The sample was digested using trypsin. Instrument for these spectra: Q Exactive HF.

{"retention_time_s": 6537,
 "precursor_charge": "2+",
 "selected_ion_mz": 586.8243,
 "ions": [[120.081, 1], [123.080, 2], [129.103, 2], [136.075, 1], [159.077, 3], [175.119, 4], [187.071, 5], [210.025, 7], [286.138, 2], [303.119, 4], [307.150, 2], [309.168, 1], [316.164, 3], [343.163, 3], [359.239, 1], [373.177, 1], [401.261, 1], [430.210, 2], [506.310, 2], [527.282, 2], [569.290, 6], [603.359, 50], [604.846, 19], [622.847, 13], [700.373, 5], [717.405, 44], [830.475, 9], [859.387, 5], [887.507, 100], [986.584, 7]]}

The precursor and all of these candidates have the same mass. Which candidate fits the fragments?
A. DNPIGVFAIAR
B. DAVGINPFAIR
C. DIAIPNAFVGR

B, peptide DAVGINPFAIR. Compare the matched b and y ions: 2 for A, 11 for B and 1 for C.

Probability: 0.99
Annotated peaks:
887.507,y8
603.359,y5
717.405,y6
830.475,y7
986.584,y9
187.071,b2
700.373,y6-NH3
175.119,y1
159.077,a2
343.163,b4
316.164,internal-PFA
506.310,y4
430.210,internal-NPFA
286.138,b3
120.081,imm(F)
359.239,y3